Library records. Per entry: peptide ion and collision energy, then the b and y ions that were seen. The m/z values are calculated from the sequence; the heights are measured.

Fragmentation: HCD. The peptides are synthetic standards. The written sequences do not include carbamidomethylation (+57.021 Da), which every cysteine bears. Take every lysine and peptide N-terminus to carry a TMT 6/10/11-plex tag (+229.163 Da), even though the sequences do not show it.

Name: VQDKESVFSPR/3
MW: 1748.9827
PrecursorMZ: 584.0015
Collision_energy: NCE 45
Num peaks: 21
175.119 69 y1
272.172 51 y2
329.239 55 b1
359.204 22 y3
457.297 26 b2
465.295 24 b4++
506.272 23 y4
529.816 47 b5++
572.324 76 b3
573.332 100 b6++
589.840 29 y8++
605.341 12 y5
622.866 23 b7++
647.354 5 y9++
692.373 38 y6
696.400 10 b8++
711.383 8 y10++
739.916 2 b9++
788.443 7 b10++
821.415 11 y7
1421.759 3 y10

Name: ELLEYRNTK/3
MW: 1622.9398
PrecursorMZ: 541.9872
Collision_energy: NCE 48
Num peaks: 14
359.213 100 b1
374.237 2 y4++
376.276 34 y1
455.769 22 y5++
472.297 95 b2
477.323 21 y2
517.298 4 b6++
520.290 1 y6++
576.832 2 y7++
585.381 48 b3
591.366 26 y3
633.374 4 y8++
714.424 34 b4
877.487 5 b5

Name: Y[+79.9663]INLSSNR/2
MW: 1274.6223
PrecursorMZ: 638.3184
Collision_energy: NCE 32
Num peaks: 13
175.119 100 y1
289.162 22 y2
376.194 33 y3
463.226 48 y4
473.200 44 b1
576.310 23 y5
586.284 18 b2
690.353 19 y6
700.327 66 b3
803.437 28 y7
813.411 60 b4
987.475 7 b6
1101.518 35 b7

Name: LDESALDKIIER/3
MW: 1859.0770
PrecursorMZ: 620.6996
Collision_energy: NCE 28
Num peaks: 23
175.119 59 y1
304.162 3 y2
343.254 12 b1
417.246 3 y3
444.297 100 y5++
458.281 29 b2
501.811 6 y6++
530.330 3 y4
558.353 6 y7++
587.324 15 b3
593.871 6 y8++
637.388 26 y9++
665.885 38 b8++
674.356 6 b4
701.909 44 y10++
722.427 41 b9++
745.393 21 b5
759.422 29 y11++
778.969 26 b10++
843.490 85 b11++
858.477 6 b6
973.504 47 b7
1002.615 3 y6

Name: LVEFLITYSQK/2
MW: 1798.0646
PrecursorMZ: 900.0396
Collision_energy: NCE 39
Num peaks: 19
343.254 100 b1
376.276 47 y1
442.323 53 b2
504.334 24 y2
571.365 80 b3
591.366 46 y3
718.434 67 b4
754.430 30 y4
831.518 60 b5
855.477 52 y5
944.602 28 b6
968.561 25 y6
1045.650 13 b7
1081.646 14 y7
1208.713 2 b8
1228.714 11 y8
1295.745 2 b9
1357.756 9 y9
1456.825 7 y10

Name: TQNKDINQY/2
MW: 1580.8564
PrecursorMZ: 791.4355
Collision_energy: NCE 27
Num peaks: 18
310.140 2 y2
331.218 7 b1
424.183 4 y3
459.276 5 b2
465.792 8 b4++
523.306 91 b5++
537.267 2 y4
573.319 4 b3
579.848 29 b6++
636.869 42 b7++
700.899 100 b8++
930.577 3 b4
1009.552 4 y6
1045.604 9 b5
1123.594 8 y7
1158.688 9 b6
1251.653 8 y8
1272.731 7 b7

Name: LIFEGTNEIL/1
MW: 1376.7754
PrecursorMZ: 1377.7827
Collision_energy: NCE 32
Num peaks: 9
343.254 50 b1
456.338 65 b2
603.407 43 b3
732.449 66 b4
789.471 30 b5
890.518 28 b6
1004.561 34 b7
1133.604 100 b8
1246.688 45 b9

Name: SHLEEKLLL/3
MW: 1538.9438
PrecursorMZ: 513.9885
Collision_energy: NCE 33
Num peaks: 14
227.634 16 b2++
245.186 11 y2
284.176 26 b3++
348.698 63 b4++
413.219 58 b5++
454.261 100 b2
487.310 11 y6++
567.345 11 b3
591.848 63 b6++
648.390 47 b7++
704.932 11 b8++
715.528 11 y4
844.570 11 y5
973.613 11 y6